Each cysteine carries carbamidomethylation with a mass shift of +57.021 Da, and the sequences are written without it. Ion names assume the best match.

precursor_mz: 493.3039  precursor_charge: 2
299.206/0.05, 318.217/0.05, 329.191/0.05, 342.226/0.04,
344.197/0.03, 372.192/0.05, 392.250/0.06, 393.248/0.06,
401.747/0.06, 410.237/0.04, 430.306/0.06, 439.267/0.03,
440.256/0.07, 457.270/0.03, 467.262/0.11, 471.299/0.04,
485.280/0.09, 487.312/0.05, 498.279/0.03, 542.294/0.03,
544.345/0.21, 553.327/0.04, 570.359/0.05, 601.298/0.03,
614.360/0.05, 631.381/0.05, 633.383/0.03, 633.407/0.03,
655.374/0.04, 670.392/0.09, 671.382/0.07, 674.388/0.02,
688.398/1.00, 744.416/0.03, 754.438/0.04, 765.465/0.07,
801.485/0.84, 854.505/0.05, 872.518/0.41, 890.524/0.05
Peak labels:
m/z 688.40: y8
m/z 801.49: y9
m/z 872.52: y10
m/z 544.35: y6
m/z 670.39: y8-H2O
m/z 671.38: y8-NH3
m/z 430.31: y4
m/z 631.38: y7
m/z 614.36: y7-NH3
m/z 299.21: y3-H2O
m/z 854.51: y10-H2O
Peptide call: IALGSGGLLGK
Match confidence: high
Other candidates: n/a
PTMs: none
Elemental formula: C44H80N12O13
Calculated monoisotopic mass: 984.5968 Da
Precursor mass error: -3.6 ppm
Intensity explained: 68%
Precursor neutral mass: 984.593 Da
Residues the ladder does not order: L8-K11

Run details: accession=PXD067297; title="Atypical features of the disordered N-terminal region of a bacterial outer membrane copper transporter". Organism(s): Caulobacter vibrioides NA1000. Sample details: strain: NA1000; medium: PYE. Proteins were subjected to digestion with trypsin. Tandem mass spectra were obtained on timsTOF Pro.